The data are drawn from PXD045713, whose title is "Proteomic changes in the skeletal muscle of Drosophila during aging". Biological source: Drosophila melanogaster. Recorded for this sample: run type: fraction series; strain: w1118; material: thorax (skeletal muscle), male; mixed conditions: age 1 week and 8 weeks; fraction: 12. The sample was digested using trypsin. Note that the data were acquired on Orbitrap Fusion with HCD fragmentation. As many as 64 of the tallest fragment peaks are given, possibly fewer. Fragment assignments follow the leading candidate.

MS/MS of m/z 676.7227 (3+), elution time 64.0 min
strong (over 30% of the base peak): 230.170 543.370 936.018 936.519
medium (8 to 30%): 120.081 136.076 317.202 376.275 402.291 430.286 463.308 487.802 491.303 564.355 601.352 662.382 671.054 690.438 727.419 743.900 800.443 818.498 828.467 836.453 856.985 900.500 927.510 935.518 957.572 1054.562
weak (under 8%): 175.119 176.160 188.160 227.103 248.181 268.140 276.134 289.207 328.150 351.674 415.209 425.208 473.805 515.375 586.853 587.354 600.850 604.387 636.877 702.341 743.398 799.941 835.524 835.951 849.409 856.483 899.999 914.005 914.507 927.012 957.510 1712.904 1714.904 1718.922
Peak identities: 230.170 intact tag, 543.370 b3, 430.286 b2, 376.275 y1, 1054.562 y7, 564.355 y3, 463.308 y2, 317.202 b1, 690.438 b4, 828.467 y5, 727.419 y4, 957.572 b6-NH3, 487.802 b6²⁺, 120.081 Imm-F, 671.054 prec-NH3³⁺, 818.498 b5, 136.076 Imm-Y, 402.291 a2, 227.103 internal PE, 289.207 a1, 515.375 a3, 276.134 internal FQ, 743.398 y10²⁺, 328.150 internal PET, 600.850 b8²⁺, 957.510 y6, 856.483 y12²⁺, 799.941 y11²⁺
Best candidate: [+229.1629]-SLIFQRPETYTSK[+229.1629] (99%)
Modified residues: a TMT 6/10/11-plex tag on the N-terminus and a TMT 6/10/11-plex tag on K13 | Theoretical neutral mass: 2027.1457 Da | Precursor error: +0.3 ppm | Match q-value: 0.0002